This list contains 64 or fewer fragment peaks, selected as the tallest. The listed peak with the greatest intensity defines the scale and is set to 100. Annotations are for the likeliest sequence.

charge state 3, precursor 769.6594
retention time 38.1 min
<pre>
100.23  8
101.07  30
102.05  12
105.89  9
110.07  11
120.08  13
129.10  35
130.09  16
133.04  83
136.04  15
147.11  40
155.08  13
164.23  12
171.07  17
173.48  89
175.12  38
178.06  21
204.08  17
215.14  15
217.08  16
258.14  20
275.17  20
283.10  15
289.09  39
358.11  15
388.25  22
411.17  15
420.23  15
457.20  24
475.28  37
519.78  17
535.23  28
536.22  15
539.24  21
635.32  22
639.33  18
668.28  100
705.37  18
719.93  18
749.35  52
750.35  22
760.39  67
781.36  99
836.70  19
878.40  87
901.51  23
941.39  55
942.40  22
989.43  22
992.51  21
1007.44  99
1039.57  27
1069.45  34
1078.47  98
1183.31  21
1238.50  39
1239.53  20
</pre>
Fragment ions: 147.11 y1, 275.17 y2, 388.25 y3, 475.28 y4, 635.32 y5, 749.35 y6, 878.40 y7, 1007.44 y8, 1078.47 y9, 1238.50 y10, 411.17 b3, 539.24 b4, 668.28 b5, 781.36 b6, 941.39 b7, 1069.45 b8, 535.23 b8^2+, 129.10 y1-H2O, 130.09 y1-NH3, 258.14 y2-NH3, 989.43 y8-H2O, 289.09 internal C[Carbamidomethyl]Q, 101.07 Q immonium, 102.05 E immonium, 110.07 H immonium, 133.04 C(cam) immonium
Top hit: LC[Carbamidomethyl]HQELC[Carbamidomethyl]QC[Carbamidomethyl]AEENC[Carbamidomethyl]SLQK (confident, 99%)
Formula: C90H147N29O34S4 | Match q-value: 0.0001 | Taxon: Labeo rohita | Precursor neutral mass: 2305.956 Da | Residues whose order the peaks leave open: L1-H3

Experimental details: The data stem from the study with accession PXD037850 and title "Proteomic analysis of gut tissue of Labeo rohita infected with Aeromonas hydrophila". The origin of the sample is Labeo rohita. The protease here was trypsin. Data were collected with HCD fragmentation on Orbitrap Fusion.